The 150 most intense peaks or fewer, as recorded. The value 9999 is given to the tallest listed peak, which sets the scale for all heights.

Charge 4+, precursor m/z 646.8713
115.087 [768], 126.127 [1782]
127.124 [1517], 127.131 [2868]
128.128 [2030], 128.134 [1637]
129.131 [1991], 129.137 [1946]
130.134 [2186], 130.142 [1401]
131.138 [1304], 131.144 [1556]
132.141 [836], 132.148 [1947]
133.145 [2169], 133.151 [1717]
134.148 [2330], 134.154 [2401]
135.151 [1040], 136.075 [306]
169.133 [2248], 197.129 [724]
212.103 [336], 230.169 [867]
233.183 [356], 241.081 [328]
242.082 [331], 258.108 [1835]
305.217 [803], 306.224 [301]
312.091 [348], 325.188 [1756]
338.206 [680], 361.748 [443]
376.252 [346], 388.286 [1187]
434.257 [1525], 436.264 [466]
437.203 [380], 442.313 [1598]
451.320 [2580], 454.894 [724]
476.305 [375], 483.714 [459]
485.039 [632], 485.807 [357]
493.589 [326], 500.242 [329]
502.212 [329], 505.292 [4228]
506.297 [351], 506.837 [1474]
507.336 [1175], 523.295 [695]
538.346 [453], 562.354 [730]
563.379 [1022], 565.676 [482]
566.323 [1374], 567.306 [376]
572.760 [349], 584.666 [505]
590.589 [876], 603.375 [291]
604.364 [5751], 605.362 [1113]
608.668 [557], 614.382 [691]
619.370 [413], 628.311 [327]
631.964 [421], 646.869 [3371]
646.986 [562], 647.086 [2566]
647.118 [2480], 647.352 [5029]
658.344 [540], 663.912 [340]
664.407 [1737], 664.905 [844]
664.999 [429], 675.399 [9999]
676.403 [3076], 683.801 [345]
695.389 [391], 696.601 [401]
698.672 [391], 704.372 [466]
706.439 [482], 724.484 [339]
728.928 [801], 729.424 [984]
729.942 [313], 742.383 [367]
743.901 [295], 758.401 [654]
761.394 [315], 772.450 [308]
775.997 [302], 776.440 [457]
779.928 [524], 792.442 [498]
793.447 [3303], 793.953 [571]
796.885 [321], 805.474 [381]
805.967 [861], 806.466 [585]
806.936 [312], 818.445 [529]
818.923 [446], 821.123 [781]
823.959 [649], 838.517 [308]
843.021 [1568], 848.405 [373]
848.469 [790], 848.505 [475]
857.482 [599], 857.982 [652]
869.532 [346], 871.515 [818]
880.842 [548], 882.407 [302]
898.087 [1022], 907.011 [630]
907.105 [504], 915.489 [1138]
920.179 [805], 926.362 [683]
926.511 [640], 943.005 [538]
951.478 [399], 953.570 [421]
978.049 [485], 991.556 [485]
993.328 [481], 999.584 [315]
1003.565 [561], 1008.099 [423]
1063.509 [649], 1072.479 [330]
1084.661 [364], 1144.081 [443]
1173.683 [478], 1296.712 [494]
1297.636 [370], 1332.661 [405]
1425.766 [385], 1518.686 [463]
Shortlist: {"[+304.2071]-EAVAPVQEESDLEK[+304.2071]K[+304.2071]": "firm, 99%"}
Formula: C95[13C]21H193N21[15N]6O37; Theoretical neutral mass: 2583.4577 Da; Intensity explained: 61%; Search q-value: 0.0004; Protein match: Cytoplasmic dynein 1 intermediate chain 2 (DYNC1I2, Q13409); Residues: 42-56; Taxon: Homo sapiens; Order not shown by the fragments: S10-D11
Fragment annotation: 451.320: y1, 442.313: y2++, 506.837: y3++, 563.379: y4++, 664.407: y6++, 728.928: y7++, 793.447: y8++, 857.482: y9++, 907.011: y10++, 434.257: b1, 505.292: b2, 604.364: b3, 675.399: b4, 772.450: b5, 871.515: b6, 999.584: b7, 848.469: y9-H2O++, 646.869: precursor++++, 169.133: internal PV-CO, 197.129: internal PV, 258.108: internal QE, 325.188: internal PVQ, 562.354: internal EK[+304.2071], 305.217: intact tag, 126.127: reporter, 127.124: reporter, 127.131: reporter, 128.128: reporter, 128.134: reporter, 129.131: reporter, 129.137: reporter, 130.134: reporter, 130.142: reporter, 131.138: reporter, 131.144: reporter, 132.141: reporter, 132.148: reporter, 133.145: reporter, 133.151: reporter, 134.148: reporter, 134.154: reporter, 135.151: reporter, 506.297: b2 isotope, 507.336: y3++ isotope, 647.118: precursor++++ isotope, 664.905: y6++ isotope, 676.403: b4 isotope, 729.424: y7++ isotope, 793.953: y8++ isotope, 857.982: y9++ isotope

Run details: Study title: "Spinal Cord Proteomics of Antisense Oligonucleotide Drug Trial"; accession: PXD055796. The sample material stems from Homo sapiens. Sample details: run type: fraction series; material: spinal cord tissue; extract: high-pH reversed-phase peptide fraction; fraction: 58. Enzymatic digestion was performed using trypsin. The measurements used Orbitrap Astral as the mass spectrometer and HCD for fragmentation.